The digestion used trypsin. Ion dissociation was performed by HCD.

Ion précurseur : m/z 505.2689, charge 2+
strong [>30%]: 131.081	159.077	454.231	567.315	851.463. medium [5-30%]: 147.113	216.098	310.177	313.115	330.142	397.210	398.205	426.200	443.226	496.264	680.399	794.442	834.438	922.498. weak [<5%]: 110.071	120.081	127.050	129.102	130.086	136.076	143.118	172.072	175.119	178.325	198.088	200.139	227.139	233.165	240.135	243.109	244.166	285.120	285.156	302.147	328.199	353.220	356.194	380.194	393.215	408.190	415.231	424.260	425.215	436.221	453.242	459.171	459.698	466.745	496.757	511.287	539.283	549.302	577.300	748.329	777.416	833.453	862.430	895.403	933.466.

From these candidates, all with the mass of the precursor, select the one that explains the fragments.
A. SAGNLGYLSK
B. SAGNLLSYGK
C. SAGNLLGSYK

SAGNLLGSYK, option C. Count of matched b and y ions: 10 for A, 11 for B and 13 for C.

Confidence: 99%
Peak annotations: y(1)-H2O+ (129.102), y(1)-NH3+ (130.086), a(2)+ (131.081), imm. Y (136.076), y(1)+ (147.113), b(2)+ (159.077), internal GN (172.072), b(3)-H2O+ (198.088), b(3)+ (216.098), internal AGN (243.109), internal GNL (285.156), a(4)+ (302.147), y(2)+ (310.177), b(4)-NH3+ (313.115), b(4)+ (330.142), internal AGNL (356.194), y(3)+ (397.210), a(5)+ (415.231), b(5)-H2O+ (425.215), b(5)-NH3+ (426.200), y(4)-H2O+ (436.221), b(5)+ (443.226), y(9)-NH3++ (453.242), y(4)+ (454.231), p-H2O++ (496.264), p-NH3++ (496.757), b(6)-NH3+ (539.283), y(5)-H2O+ (549.302), y(5)+ (567.315), y(6)+ (680.399), y(7)-NH3+ (777.416), y(7)+ (794.442), y(8)-H2O+ (833.453), y(8)-NH3+ (834.438), y(8)+ (851.463), y(9)+ (922.498)